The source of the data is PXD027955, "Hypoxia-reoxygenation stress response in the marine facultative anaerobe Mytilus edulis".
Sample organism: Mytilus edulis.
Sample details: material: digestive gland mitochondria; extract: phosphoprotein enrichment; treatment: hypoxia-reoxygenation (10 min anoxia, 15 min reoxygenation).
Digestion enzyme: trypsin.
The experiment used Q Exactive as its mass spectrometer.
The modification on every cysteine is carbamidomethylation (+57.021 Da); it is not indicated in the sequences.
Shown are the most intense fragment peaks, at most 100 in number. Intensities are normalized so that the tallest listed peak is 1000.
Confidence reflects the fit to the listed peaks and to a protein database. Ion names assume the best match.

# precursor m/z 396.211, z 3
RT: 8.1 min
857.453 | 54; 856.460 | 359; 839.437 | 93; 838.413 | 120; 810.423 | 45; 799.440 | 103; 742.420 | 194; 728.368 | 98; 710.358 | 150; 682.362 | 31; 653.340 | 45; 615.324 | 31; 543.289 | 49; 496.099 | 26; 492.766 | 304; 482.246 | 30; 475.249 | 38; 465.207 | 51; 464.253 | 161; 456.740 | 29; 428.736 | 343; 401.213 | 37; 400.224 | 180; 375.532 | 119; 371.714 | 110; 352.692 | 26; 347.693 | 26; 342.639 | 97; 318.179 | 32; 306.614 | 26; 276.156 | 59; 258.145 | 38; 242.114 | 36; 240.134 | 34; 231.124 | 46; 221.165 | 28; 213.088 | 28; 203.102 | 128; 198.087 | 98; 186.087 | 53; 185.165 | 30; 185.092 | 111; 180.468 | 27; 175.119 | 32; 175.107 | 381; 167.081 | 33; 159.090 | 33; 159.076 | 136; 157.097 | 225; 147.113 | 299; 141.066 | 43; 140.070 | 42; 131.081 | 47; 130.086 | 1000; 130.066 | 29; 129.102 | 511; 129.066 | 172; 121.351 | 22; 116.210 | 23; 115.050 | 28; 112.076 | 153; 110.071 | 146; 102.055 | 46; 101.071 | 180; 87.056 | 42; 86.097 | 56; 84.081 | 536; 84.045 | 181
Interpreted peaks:
147.113  y_1
276.156  y_2
742.420  y_6
371.714  y_6^2
799.440  y_7
400.224  y_7^2
856.460  y_8
428.736  y_8^2
464.253  y_9^2
492.766  y_10^2
543.289  y_11^2
203.102  b_2
129.102  y_1-H2O
130.086  y_1-NH3
258.145  y_2-H2O
130.066  y_2-NH3^2
839.437  y_8-NH3
185.092  b_2-H2O
242.114  b_3-H2O
175.107  a_2
101.071  int(GA-CO)
115.050  int(GG)
129.066  int(GA)
131.081  int(TG-CO)
141.066  int(TG-H2O)
159.076  int(TG)
186.087  int(GAG)
84.045  imm. E-H2O
84.081  imm. K-NH3
87.056  imm. N
102.055  imm. E
Possible sequences:
  TTGAGGPNRVEK - high
Cleavages seen: 8 of 11
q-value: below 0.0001
From protein: T-complex protein 1 subunit delta (MEDL_32612, A0A8S3SBG8)
Position in protein: 225-236
Organism: Mytilus edulis